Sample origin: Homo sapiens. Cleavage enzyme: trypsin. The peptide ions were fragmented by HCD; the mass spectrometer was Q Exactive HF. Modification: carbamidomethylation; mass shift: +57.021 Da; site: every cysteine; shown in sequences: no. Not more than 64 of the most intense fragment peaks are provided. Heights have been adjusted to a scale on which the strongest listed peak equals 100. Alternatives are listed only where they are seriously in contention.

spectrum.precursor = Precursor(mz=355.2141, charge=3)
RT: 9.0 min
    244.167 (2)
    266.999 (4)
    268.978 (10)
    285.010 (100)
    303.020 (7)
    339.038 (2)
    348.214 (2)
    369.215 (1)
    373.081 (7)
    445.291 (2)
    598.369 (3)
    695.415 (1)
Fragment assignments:
244.167,y2+
348.214,y6++
369.215,b3+
598.369,y5+
695.415,y6+
Rank 1: K[Lactyl]APPPTRPK
Match confidence: 40%